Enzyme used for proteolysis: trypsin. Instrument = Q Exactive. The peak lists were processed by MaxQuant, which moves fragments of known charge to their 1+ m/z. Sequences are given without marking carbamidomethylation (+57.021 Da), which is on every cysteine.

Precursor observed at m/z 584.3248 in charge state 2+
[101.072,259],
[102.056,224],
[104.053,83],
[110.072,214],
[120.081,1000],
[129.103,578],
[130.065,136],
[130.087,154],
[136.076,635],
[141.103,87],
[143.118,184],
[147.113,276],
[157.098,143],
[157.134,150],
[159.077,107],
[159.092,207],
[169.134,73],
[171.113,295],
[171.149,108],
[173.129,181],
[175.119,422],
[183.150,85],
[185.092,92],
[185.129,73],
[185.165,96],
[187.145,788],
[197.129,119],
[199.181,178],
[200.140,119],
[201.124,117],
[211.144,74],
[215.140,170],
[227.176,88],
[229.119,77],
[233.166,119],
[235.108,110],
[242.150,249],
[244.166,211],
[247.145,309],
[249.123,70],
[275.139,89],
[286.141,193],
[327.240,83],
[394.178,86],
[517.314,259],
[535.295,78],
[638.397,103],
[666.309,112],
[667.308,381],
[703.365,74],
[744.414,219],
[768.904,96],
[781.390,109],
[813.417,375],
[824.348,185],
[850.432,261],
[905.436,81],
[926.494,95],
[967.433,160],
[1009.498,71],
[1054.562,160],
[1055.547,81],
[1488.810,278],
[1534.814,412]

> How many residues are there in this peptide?
11 amino acid residues.

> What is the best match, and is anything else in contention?
IGAISMFTLSK
Certainty: 99%
Alternatives: none in contention

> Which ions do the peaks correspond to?
* 147.11 = y1
* 813.42 = y7
* 1054.56 = y10
* 171.11 = b2
* 242.15 = b3
* 129.10 = y1-H2O
* 130.09 = y1-NH3
* 143.12 = a2
* 104.05 = immonium M
* 120.08 = immonium F

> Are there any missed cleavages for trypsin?
No.

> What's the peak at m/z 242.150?
m/z 242.150: b3, the first 3 residues (IGA), charge 1+.